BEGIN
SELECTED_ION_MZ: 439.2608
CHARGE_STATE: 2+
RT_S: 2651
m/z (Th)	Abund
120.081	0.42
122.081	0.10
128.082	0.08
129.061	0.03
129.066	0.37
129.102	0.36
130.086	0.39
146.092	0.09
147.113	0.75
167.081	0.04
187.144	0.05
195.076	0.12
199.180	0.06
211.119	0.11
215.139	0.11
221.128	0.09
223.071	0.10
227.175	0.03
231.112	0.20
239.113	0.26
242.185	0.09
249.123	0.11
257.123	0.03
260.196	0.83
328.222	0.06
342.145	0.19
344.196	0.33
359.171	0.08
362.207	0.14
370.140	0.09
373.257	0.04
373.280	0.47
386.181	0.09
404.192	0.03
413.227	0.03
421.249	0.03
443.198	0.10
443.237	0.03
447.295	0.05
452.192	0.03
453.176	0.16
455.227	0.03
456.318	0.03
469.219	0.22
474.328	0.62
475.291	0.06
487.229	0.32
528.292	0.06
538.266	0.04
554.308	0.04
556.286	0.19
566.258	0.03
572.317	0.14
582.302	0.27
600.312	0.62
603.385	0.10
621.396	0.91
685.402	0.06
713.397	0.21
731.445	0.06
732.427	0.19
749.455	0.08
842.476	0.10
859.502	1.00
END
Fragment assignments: y1+ = 147.113, y2+ = 260.196, y3+ = 373.280, y4+ = 474.328, y5+ = 621.396, y6+ = 749.455, b2+ = 257.123, b3+ = 404.192, y1-H2O+ = 129.102, y1-NH3+ = 130.086, y2-H2O+ = 242.185, y4-H2O+ = 456.318, y5-H2O+ = 603.385, y6-H2O+ = 731.445, y6-NH3+ = 732.427, b2-H2O+ = 239.113, b3-H2O+ = 386.181, b4-H2O+ = 487.229, b5-H2O+ = 600.312, b6-H2O+ = 713.397, int TL-CO = 187.144, int LL-CO = 199.180, int TL = 215.139, int FT-CO = 221.128, int LL = 227.175, int FT-H2O = 231.112, int FT = 249.123, int TLL = 328.222, int FTL-H2O = 344.196, int FTL = 362.207, int FTLL = 475.291, imm F = 120.081
Peptide call: QQFTLLK (confidence 99%)
Mods: none; Theoretical neutral mass: 876.5069 Da; Precursor mass error: +0.2 ppm; Intensity explained: 67%; Observed mass: 876.507 Da; Order not fixed by the main ion series: none

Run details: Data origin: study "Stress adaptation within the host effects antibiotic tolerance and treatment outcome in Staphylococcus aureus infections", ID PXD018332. The sample under study is from Staphylococcus aureus. Recorded for this sample: extract: insoluble protein fraction, trypsin digest. Proteins were digested with trypsin. MS instrument: Q Exactive.